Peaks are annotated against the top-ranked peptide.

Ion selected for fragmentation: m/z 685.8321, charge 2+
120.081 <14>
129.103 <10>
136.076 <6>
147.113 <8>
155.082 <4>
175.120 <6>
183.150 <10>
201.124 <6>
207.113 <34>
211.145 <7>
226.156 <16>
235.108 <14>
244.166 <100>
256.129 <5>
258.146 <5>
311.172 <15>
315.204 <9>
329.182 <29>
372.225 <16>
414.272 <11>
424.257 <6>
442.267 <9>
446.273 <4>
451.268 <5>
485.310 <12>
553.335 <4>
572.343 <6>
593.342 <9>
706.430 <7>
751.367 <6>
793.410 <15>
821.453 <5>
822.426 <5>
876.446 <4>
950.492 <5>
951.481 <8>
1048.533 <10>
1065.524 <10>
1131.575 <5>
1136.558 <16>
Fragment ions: 175.120: y1, 446.273: y4, 593.342: y5, 706.430: y6, 821.453: y7, 950.492: y8, 1065.524: y9, 1136.558: y10, 235.108: b2, 207.113: a2, 120.081: imm F
Sequences that fit:
1. SFADEDLFTLGR (high, 99%)
Modified residues: none | Chemical formula: C61H91N15O21 | Calculated monoisotopic mass: 1369.6514 Da | Bond coverage: 8 of 11 | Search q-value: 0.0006 | From protein: Uncharacterized protein (SMACR_01291, A0A8S8ZZR1) | Protein positions: 98-109 | Observed mass: 1369.650 Da | Stretches of unproven order: S1-F2, T9-G11

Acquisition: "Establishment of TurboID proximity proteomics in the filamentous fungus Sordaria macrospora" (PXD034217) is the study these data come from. In terms of species, the sample is from Sordaria macrospora. Conditions of this sample: material: mycelium; medium: Sordaria Westergaard's medium with 50 nM biotin and 40 mg/L arginine; time: 4 days growth; treatment: biotin boost 10 µM, 30 min; extract: biotin affinity purification (Strep-Tactin). Enzymatic digestion was performed using trypsin. The peptides were measured on Q Exactive HF. Peaks come from MaxQuant's processed lists, in which most multiply charged fragments are given as 1+.